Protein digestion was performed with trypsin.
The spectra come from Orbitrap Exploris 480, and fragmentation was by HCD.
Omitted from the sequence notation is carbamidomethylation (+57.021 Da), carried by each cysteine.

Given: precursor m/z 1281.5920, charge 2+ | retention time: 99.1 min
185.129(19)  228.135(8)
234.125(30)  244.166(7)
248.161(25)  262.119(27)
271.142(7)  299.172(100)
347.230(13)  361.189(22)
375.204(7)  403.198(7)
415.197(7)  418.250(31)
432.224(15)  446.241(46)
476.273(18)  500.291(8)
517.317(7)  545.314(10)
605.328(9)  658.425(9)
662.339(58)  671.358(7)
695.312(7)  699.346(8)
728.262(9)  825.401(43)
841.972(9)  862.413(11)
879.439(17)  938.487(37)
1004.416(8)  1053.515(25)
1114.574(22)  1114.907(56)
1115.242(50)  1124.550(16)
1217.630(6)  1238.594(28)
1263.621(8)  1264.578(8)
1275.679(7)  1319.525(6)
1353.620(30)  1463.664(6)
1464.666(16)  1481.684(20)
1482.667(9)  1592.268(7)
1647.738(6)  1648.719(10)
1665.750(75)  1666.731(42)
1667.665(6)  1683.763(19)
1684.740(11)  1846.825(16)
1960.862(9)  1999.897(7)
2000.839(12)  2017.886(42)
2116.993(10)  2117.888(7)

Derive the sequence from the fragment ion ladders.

Taking the precursor at m/z 1281.5920 with its charge of 2+, we get a neutral mass of 2561.169 Da.

Take water plus a proton (19.018) as the start and read the y series from the C-terminus:
y2 248.161: +229.143 = perhaps K + T (order unknown)
y3 347.230: +99.069 = V
y4 476.273: +129.043 = E
y 662.339: +186.066 = perhaps W, or A + D, or E + G (order unknown)
y 825.401: +163.062 = Y
y 938.487: +113.086 = L/I
y 1053.515: +115.028 = D
y 1124.550: +71.035 = A
y 1238.594: +114.044 = N
y 1353.620: +115.026 = D
y 1481.684: +128.064 = Q
y 1683.763: +202.079 = perhaps A + M, or T + T (order unknown)
y 1846.825: +163.062 = Y
y 1960.862: +114.037 = N
y 2017.886: +57.024 = G
Going from the last y ion to the whole peptide (MH+): 544.29 = residues left unassigned

b-ion series, N-terminus onward, starting at 1.007 (a proton):
b2 185.129: +184.122 = perhaps A + L/I (order unknown)
b3 299.172: +114.043 = N
b4 446.241: +147.069 = F
b5 545.314: +99.073 = V
b 879.439: +334.125 = residues left unassigned

Together the steps give [184.122 Da]NFVGNY[202.079 Da]QDNADLY[186.066 Da]EV[229.143 Da], with each open stretch written as its mass. L is written for L/I.

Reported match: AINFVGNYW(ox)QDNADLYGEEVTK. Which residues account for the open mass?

AI weighs 184.121, for the gap of 184.122.
W(ox) weighs 202.074, for the gap of 202.079.
GE weighs 186.064, for the gap of 186.066.
TK weighs 229.143, for the gap of 229.143.
The peptide's calculated mass is 2561.171 Da.

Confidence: 90%
Ions assigned:
185.13 → b2
228.14 → int(IN)
234.13 → int(NF-CO)
248.16 → y2
262.12 → int(NF)
271.14 → int(VGN)
299.17 → b3
347.23 → y3
361.19 → int(NFV)
375.20 → int(INF)
446.24 → b4
476.27 → y4
517.32 → a5
545.31 → b5
662.34 → y6
699.35 → b7-NH3
825.40 → y7
862.41 → b8-NH3
879.44 → b8
938.49 → y8
1053.52 → y9
1124.55 → y10
1238.59 → y11
1353.62 → y12
1463.66 → y13-H2O
1464.67 → y13-NH3
1481.68 → y13
1665.75 → y14-H2O
1666.73 → y14-NH3
1683.76 → y14
1846.83 → y15
1960.86 → y16
2017.89 → y17